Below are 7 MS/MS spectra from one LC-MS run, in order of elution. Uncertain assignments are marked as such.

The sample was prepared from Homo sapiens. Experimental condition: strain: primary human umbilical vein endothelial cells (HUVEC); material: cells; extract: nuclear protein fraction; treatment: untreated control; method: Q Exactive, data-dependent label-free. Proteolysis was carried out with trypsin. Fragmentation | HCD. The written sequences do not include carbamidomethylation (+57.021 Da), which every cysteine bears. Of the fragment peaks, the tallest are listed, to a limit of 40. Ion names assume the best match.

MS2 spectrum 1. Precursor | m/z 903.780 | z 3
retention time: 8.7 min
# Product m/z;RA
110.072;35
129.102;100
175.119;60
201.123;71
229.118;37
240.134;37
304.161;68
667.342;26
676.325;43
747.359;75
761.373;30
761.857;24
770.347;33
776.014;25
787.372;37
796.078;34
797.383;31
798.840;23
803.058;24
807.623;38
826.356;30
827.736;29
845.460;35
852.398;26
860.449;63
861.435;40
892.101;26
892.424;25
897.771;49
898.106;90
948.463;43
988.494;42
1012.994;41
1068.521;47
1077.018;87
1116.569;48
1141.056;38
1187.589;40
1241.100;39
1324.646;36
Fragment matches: 175.119 y1 +R, 304.161 y2 +E, 676.325 y6, 747.359 y7 +A, 860.449 y8 +L, 988.494 y9 +Q, 1116.569 y10 +Q, 1187.589 y11 +A, 1324.646 y12 +H, 948.463 y17^2, 1012.994 y18^2 +E, 1077.018 y19^2 +Q, 1141.056 y20^2 +K, 1241.100 y22^2 +AE, 827.736 y22^3, 229.118 b2 +EV, 761.857 b13^2, 797.383 b14^2 +A, 1068.521 y19-17^2, 667.342 b6-18, 852.398 b15-18^2, 201.123 a2, 897.771 parent-18^3, 898.106 parent-17^3, 110.072 immonium H
Best candidate: EVAEKQEATRQDHAQQLATAAEER, probability 99%
Protein match: Nuclear mitotic apparatus protein 1 (NUMA1, Q14980); Position in protein: 569-592; Taxon: Homo sapiens; Observed mass: 2708.318 Da; Order not fixed by the main ion series: E1-V2, A3-E4, A8-D12, T19-E22

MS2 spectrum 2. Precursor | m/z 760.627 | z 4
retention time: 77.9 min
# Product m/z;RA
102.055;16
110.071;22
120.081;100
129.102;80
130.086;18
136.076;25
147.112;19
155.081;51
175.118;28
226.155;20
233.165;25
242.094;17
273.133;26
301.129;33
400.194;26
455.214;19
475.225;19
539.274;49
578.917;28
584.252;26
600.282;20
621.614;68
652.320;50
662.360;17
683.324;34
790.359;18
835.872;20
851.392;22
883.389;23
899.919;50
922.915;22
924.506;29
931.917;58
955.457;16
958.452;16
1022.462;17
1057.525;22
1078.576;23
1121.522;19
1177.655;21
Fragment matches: 147.112 y1 +K, 539.274 y9^2, 652.320 y11^2 +PE, 790.359 y13^2 +M[Oxidation]E, 883.389 y15^2 +GE, 931.917 y16^2 +P, 621.614 y16^3, 924.506 b8, 1078.576 b10 +PG, 129.102 y1-18, 130.086 y1-17, 851.392 y15-64^2, 899.919 y16-64^2, 922.915 y16-18^2, 455.214 internal PLED, 584.252 internal PLEDE, 683.324 internal PLEDEV, 102.055 immonium E, 136.076 immonium Y
Best candidate: KIPLEDEVPGVPGEM[Oxidation]EPEPGYRGDREK, probability 90%
Protein match: Chromodomain-helicase-DNA-binding protein 3 (CHD3, Q12873); Position in protein: 1614-1640; Taxon: Homo sapiens; Observed mass: 3038.479 Da; Order not fixed by the main ion series: K1-V8, P9-G10, G13-E14, M15-E16, P17-E18, P19-E26

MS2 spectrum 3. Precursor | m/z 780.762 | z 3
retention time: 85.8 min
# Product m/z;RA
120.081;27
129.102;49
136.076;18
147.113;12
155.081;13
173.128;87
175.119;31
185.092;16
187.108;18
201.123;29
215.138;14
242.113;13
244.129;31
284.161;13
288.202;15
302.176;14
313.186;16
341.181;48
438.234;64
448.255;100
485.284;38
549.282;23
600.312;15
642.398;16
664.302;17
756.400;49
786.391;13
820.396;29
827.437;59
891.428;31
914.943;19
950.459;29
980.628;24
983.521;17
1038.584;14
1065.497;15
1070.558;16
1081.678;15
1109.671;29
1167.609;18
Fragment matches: 175.119 y1 +R, 549.282 y5, 664.302 y6 +D, 820.396 y8 +GV, 891.428 y9 +A, 201.123 b2 +SL, 302.176 b3 +T, 642.398 b6 +LAR, 980.628 b9 +PLK, 1109.671 b10 +E, 485.284 y5-64, 600.312 y6-64, 756.400 y8-64, 827.437 y9-64, 983.521 y11-64, 1070.558 y12-64, 1167.609 y13-64, 284.161 b3-18, 313.186 b6-17^2, 173.128 a2, 1081.678 a10, 242.113 internal PSG, 244.129 internal SGV, 341.181 internal PSGV
Best candidate: SLTLARPLKEPSGVAGVDGM[Oxidation]LGR, probability 90%
Protein match: ATP-dependent RNA helicase DDX54 (DDX54, Q8TDD1); Position in protein: 460-482; Taxon: Homo sapiens; Observed mass: 2339.264 Da; Order not fixed by the main ion series: S1-L2, L4-R6, P7-K9, P11-V14, G16-V17, G19-G22

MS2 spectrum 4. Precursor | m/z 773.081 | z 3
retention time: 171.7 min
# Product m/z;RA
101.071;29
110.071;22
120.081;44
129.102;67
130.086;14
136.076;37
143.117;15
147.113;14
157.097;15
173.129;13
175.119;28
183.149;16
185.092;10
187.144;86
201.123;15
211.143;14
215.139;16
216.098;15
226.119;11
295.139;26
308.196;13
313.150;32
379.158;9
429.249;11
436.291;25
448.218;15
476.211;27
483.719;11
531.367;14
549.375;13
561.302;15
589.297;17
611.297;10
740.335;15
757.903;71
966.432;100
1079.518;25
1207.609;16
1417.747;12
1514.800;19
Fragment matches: 175.119 y1 +R, 611.297 y4 +CIY, 740.335 y5 +E, 966.432 y7 +PE, 483.719 y7^2, 1079.518 y8 +L, 1207.609 y9 +K, 1417.747 y11 +PI, 1514.800 y12 +P, 757.903 y12^2, 215.139 b2 +TL, 187.144 a2, 157.097 internal PS-28, 183.149 internal LP-28, 185.092 internal PS, 211.143 internal LP, 216.098 internal SQ, 295.139 internal PSQ-18, 308.196 internal LPP, 313.150 internal PSQ, 379.158 internal SQY, 436.291 internal PPIK, 476.211 internal PSQY, 549.375 internal PPIKL, 589.297 internal PSQYL, 101.071 immonium Q, 136.076 immonium Y
Best candidate: TLPSQYLPPIKLPEECIYR, probability 99%
Protein match: Mediator of RNA polymerase II transcription subunit 13 (MED13, Q9UHV7); Position in protein: 922-940; Taxon: Homo sapiens; Observed mass: 2316.221 Da; Order not fixed by the main ion series: T1-L2, P3-L7, P9-I10, P13-E14, C16-Y18

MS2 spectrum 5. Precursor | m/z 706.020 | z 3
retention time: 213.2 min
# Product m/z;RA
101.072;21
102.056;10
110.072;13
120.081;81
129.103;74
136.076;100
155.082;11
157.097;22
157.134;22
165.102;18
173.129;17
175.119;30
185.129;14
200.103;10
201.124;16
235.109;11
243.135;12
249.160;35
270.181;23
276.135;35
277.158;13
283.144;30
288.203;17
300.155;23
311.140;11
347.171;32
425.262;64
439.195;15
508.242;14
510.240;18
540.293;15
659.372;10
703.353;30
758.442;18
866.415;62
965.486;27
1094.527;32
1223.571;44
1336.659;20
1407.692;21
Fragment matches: 175.119 y1 +R, 288.203 y2 +L, 425.262 y3 +H, 540.293 y4 +D, 703.353 y5 +Y, 866.415 y6 +Y, 965.486 y7 +V, 1094.527 y8 +E, 1223.571 y9 +E, 1336.659 y10 +I, 1407.692 y11 +A, 157.097 b2 +GV, 270.181 b3 +I, 129.103 a2, 157.134 internal AI-28, 185.129 internal AI, 200.103 internal QA, 243.135 internal IE, 276.135 internal FQ, 283.144 internal YF-28, 311.140 internal YF, 347.171 internal FQA, 439.195 internal YFQ, 101.072 immonium Q, 102.056 immonium E, 110.072 immonium H, 120.081 immonium F, 136.076 immonium Y
Best candidate: GVIYFQAIEEVYYDHLR picked at isotope +1, probability 45%; or GVIYFQ[Deamidated]AIEEVYYDHLR, probability 40%
Observed mass: 2115.038 Da (M+1 peak)

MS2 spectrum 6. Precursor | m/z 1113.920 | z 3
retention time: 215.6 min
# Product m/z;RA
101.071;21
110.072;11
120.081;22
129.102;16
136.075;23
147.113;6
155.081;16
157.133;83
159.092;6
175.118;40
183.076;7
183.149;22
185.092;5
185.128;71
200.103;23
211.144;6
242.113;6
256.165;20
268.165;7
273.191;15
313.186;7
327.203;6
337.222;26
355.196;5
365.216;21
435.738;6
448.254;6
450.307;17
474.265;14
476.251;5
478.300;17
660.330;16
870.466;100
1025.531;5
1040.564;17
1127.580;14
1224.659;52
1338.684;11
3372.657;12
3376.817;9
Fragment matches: 175.118 y1 +R, 474.265 y4 +ALD, 660.330 y6 +GE, 870.466 y8 +PI, 435.738 y8^2, 1040.564 y10 +GL, 1224.659 y12 +PS, 185.128 b2 +AI, 256.165 b3 +A, 157.133 a2, 155.081 internal PG, 183.149 internal PI-28, 185.092 internal PS, 200.103 internal AQ, 211.144 internal PI, 242.113 internal PSG, 268.165 internal GPI, 313.186 internal IAQ, 355.196 internal PSGL, 365.216 internal PGPI, 478.300 internal PGPIL, 101.071 immonium Q, 110.072 immonium H, 120.081 immonium F
Best candidate: AIAQPGPILPSHLNSFIDENPSGLPIGEALDR picked at isotope +1, probability 85%; or something else, probability 15%
Protein match: Probable helicase with zinc finger domain (HELZ, P42694); Position in protein: 1467-1498; Taxon: Homo sapiens; Observed mass: 3338.738 Da (M+1 peak); Order not fixed by the main ion series: A1-I2, Q4-N20, P21-S22, G23-L24, P25-I26, G27-E28, A29-D31

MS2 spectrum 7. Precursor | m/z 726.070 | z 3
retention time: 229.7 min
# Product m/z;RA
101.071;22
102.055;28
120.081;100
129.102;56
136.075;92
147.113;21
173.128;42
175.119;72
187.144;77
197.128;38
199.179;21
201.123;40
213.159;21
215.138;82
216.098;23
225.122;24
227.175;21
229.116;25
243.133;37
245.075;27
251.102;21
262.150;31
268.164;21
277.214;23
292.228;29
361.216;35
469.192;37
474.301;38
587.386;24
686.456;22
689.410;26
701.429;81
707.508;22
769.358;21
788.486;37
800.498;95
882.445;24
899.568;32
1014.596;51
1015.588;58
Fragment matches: 175.119 y1 +R, 262.150 y2 +S, 361.216 y3 +V, 474.301 y4 +L, 587.386 y5 +L, 701.429 y6 +N, 800.498 y7 +V, 899.568 y8 +V, 1014.596 y9 +D, 215.138 b2 +TL, 197.128 b2-18, 187.144 a2, 173.128 internal SL-28, 199.179 internal LL-28, 201.123 internal SL, 213.159 internal LV, 227.175 internal LL, 229.116 internal LD, 251.102 internal YS, 136.075 immonium Y
Best candidate: TLLANAAYSGSLDVVNLLVSR, probability 99%
Protein match: Ankyrin repeat domain-containing protein 50 (ANKRD50, Q9ULJ7); Position in protein: 547-567; Taxon: Homo sapiens; Observed mass: 2175.188 Da; Order not fixed by the main ion series: T1-L2, L3-L12